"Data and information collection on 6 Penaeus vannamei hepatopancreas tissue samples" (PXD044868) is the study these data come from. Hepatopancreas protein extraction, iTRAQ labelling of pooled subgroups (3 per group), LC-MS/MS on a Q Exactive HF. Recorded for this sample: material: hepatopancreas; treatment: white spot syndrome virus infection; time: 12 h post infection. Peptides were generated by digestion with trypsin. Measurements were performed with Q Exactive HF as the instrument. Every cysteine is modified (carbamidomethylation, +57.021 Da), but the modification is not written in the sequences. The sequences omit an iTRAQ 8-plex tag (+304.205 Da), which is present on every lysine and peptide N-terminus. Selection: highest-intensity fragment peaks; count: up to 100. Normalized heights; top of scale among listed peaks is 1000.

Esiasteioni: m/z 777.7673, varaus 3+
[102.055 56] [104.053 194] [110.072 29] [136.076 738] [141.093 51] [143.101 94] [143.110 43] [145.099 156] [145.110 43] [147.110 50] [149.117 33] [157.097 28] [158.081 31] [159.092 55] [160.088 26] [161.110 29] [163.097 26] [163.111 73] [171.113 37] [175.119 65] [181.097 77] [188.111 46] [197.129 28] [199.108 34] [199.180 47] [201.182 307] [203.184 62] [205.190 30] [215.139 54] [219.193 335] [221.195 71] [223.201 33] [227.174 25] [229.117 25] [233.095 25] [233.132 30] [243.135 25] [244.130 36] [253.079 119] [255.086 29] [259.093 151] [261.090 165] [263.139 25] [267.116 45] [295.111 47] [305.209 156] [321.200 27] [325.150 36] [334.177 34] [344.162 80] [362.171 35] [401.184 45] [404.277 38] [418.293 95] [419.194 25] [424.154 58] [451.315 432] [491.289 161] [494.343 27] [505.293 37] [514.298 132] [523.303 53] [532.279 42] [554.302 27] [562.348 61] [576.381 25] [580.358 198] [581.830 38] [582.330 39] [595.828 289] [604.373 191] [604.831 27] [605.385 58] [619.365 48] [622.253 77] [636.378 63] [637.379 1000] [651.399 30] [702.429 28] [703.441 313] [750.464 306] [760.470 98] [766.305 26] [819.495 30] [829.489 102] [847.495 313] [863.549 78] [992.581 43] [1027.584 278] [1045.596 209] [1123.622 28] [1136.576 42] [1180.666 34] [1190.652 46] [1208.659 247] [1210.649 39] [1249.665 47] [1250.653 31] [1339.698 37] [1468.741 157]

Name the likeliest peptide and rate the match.
WLVGSPTYMEILGEK (99%)

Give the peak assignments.
102.055 = imm. E; 104.053 = imm. M; 136.076 = imm. Y; 157.097 = internal VG; 159.092 = imm. W; 171.113 = internal LG; 181.097 = internal PT-H2O; 199.108 = internal PT; 199.180 = internal IL-CO; 215.139 = internal EI-CO; 227.174 = internal IL; 233.095 = internal ME-CO; 243.135 = internal EI; 244.130 = internal VGS; 261.090 = internal ME; 267.116 = internal YM-CO; 295.111 = internal YM; 305.209 = whole tag; 344.162 = internal PTY-H2O; 362.171 = internal PTY; 424.154 = internal YME; 451.315 = y1; 491.289 = b1; 562.348 = y2-H2O; 576.381 = a2; 580.358 = y2; 604.373 = b2; 619.365 = y3-H2O; 622.253 = internal PTYME; 637.379 = y3; 703.441 = b3; 750.464 = y4; 760.470 = b4; 819.495 = a5; 829.489 = b5-H2O; 847.495 = b5; 863.549 = y5; 992.581 = y6; 1027.584 = b7-H2O; 1045.596 = b7; 1123.622 = y7; 1180.666 = a8; 1190.652 = b8-H2O; 1208.659 = b8; 1339.698 = b9; 1468.741 = b10

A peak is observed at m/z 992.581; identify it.
The peak at m/z 992.581 is y6: the last 6 residues (EILGEK), charge 1+.

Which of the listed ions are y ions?
y1, y2, y3, y4, y5, y6 and y7.